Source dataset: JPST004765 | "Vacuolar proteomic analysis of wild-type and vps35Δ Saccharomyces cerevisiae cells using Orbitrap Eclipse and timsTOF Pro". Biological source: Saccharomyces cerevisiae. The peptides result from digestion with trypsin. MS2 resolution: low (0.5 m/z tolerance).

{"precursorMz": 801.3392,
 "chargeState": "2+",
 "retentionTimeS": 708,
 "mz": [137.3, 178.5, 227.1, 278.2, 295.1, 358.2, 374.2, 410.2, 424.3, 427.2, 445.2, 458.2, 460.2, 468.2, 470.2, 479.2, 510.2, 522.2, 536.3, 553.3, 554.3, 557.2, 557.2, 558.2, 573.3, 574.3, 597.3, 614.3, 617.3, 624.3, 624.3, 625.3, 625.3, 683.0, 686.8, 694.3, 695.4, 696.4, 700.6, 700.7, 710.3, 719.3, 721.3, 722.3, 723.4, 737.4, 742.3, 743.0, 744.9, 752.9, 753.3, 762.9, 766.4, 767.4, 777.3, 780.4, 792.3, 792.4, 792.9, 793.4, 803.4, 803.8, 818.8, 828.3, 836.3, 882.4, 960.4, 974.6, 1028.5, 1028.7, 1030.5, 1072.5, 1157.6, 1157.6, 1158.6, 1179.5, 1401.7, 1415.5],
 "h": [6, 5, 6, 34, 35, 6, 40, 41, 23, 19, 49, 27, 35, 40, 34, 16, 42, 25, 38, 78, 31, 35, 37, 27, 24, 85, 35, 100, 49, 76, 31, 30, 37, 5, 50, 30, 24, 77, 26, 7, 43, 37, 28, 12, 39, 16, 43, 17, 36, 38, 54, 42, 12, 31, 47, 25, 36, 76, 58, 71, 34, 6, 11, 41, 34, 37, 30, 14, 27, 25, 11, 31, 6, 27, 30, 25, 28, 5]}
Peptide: NSGDAEFDAAAEYNK
Assignment confidence: 99%
Elemental formula: C67H96N18O28
Precursor mass error: -0.2 ppm
Explained intensity: 28%
Cleavages seen: 10 of 14
Source protein: Monothiol glutaredoxin-7 (GRX7, P38068)
Residues: 79-93
Organism: Saccharomyces cerevisiae
Explained peaks:
- 374.2: b4
- 424.3: y3
- 427.2: b5-H2O
- 445.2: b5
- 553.3: y4
- 554.3: y4 iso1
- 557.2: b6-NH3
- 574.3: b6
- 624.3: y5
- 695.4: y6
- 700.7: y13²⁺
- 721.3: b7
- 722.3: b7 iso1
- 766.4: y7
- 792.4: precursor-H2O²⁺
- 836.3: b8
- 960.4: b10-H2O
- 1028.5: y9
- 1157.6: y10